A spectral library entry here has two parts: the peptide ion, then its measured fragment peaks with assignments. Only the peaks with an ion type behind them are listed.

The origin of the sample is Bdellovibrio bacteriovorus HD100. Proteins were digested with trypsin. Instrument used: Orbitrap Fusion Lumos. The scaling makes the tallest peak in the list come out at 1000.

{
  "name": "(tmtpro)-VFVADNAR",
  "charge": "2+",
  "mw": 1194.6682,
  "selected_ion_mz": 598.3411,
  "peak_list": [[229.129,56,"y2-NH3"],[246.156,59,"y2"],[301.113,38,"int. ADN"],[305.214,115,"tag ion"],[343.172,144,"y3-NH3"],[360.198,1000,"y3"],[372.151,25,"int. ADNA"],[376.287,138,"a1"],[404.282,320,"b1"],[433.205,34,"int. FVAD"],[458.197,43,"y4-NH3"],[475.224,60,"y4"],[529.236,44,"y5-NH3"],[546.261,71,"y5"],[551.350,262,"b2"],[589.826,24,"p-NH3 2+"],[622.423,32,"a3"],[645.331,66,"y6"],[650.418,208,"b3"],[721.455,93,"b4"],[775.369,28,"y7-NH3"],[792.398,290,"y7"],[836.482,284,"b5"],[922.532,22,"a6"],[950.525,60,"b6"]]
}
Confidence: 0.99

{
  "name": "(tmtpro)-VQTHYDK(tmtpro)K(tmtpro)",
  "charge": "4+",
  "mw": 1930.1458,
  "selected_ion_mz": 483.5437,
  "peak_list": [[305.214,349,"tag ion"],[376.288,153,"a1"],[385.728,232,"b4 2+"],[404.282,621,"b1"],[442.315,255,"y2 2+"],[451.319,578,"y1"],[499.829,394,"y3 2+"],[532.342,629,"b2"],[581.360,1000,"y4 2+"],[615.377,229,"b3-H2O"],[633.389,812,"b3"],[700.416,132,"y6 2+"],[770.442,124,"b4"],[1048.539,84,"b6"]]
}
Confidence: 0.99

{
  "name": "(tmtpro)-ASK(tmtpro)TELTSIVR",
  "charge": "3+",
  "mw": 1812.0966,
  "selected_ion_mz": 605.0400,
  "peak_list": [[175.119,1000,"y1"],[257.161,182,"y2-NH3"],[305.213,518,"tag ion"],[376.253,467,"b1"],[448.300,210,"b3 2+"],[563.344,556,"b5 2+"],[575.347,240,"y5"],[599.368,170,"p-NH3 3+"],[619.885,448,"b6 2+"],[661.398,190,"b7-H2O 2+"],[670.408,416,"b7 2+"],[688.435,531,"y6"],[704.920,626,"b8-H2O 2+"],[713.922,567,"b8 2+"],[719.431,273,"y10 2+"],[761.462,305,"b9-H2O 2+"],[918.526,330,"y8"]]
}
Confidence: 0.99

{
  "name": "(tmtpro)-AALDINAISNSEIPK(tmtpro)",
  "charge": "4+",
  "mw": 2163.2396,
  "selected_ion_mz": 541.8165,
  "peak_list": [[274.689,672,"y2 2+"],[305.213,194,"tag ion"],[376.252,125,"b1"],[451.319,590,"y1"],[487.282,449,"y6-H2O 2+"],[548.372,1000,"y2"],[560.370,134,"b3"],[675.397,864,"b4"],[788.485,155,"b5"],[902.527,134,"b6"],[973.568,179,"b7"]]
}
Confidence: 0.99

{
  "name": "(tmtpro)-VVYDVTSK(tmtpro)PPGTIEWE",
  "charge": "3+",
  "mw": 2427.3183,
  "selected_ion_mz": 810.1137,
  "peak_list": [[159.091,583,"Imm-W"],[305.214,412,"tag ion"],[334.139,193,"y2"],[353.181,172,"int. PPGT"],[404.282,518,"b1"],[466.265,109,"int. PPGTI"],[498.254,134,"int. PGTIE"],[503.349,419,"b2"],[595.307,224,"int. PPGTIE"],[666.415,150,"b3"],[741.943,205,"b8-H2O 2+"],[742.445,213,"b8-H2O 2+ 13C"],[750.949,997,"b8 2+"],[781.447,474,"b4"],[831.389,169,"y7"],[880.512,136,"b5"],[910.430,107,"y8-H2O"],[928.440,1000,"y8"],[1048.098,141,"b14 2+"]]
}
Confidence: 0.99